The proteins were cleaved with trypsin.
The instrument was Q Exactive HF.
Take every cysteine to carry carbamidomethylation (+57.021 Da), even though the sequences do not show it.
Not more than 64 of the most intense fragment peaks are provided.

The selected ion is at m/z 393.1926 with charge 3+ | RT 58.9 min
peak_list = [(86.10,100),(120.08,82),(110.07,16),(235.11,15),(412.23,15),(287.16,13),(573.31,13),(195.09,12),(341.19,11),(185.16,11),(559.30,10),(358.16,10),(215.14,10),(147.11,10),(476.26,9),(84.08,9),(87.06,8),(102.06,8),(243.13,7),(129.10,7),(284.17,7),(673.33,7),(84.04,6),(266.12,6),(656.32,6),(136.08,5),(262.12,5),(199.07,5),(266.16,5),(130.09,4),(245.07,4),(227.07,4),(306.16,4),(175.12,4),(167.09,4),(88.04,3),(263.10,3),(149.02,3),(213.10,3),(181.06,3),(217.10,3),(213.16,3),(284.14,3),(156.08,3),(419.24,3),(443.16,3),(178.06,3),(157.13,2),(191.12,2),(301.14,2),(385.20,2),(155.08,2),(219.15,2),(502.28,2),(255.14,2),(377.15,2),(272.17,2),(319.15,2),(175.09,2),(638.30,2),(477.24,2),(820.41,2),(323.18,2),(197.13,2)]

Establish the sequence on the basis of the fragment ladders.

Charge 3+ and m/z 393.1926 put the neutral mass of the precursor at 1176.556 Da.

Beginning at water plus a proton (19.018), read the y ions from the C-terminus:
y1 147.11: +128.09 = K
y2 284.17: +137.06 = H
y3 341.19: +57.02 = G
y4 412.23: +71.04 = A
y5 559.30: +147.07 = F
y7 820.41: +261.11 = a gap (could be F + N, in either order)
Delta mass, final y ion to intact peptide (MH+): 357.15 = an unresolved gap

b ladder from the N-terminus, baseline proton = 1.007:
b2 243.13: +242.12 = a gap (could be E + L/I, or K + N, in either order)
b3 358.16: +115.03 = D

Result: <gap 242.12>D<gap 261.11>FAGHK, incomplete where a mass is shown.

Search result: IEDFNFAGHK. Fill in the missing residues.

- IE: calculated 242.127, observed 242.12
- FN: calculated 261.111, observed 261.11
Calculated mass 1176.556 Da; observed 1176.556 Da.

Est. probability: 99%
Ions assigned: imm. E-H2O at 84.04, imm. K-NH3 at 84.08, imm. L/I at 86.10, imm. N at 87.06, imm. D at 88.04, imm. E at 102.06, imm. H at 110.07, imm. F at 120.08, y1-H2O at 129.10, y1-NH3 at 130.09, y1 at 147.11, internal GH-CO at 167.09, internal GH at 195.09, a2 at 215.14, internal ED-H2O at 227.07, internal DF-CO at 235.11, b2 at 243.13, internal ED at 245.07, internal FN at 262.12, internal DF at 263.10, internal AGH at 266.12, y2-H2O at 266.16, y2 at 284.17, y3-H2O at 323.18, y3 at 341.19, b3 at 358.16, internal DFN at 377.15, y4 at 412.23, y5 at 559.30, y6-NH3 at 656.32, y7 at 820.41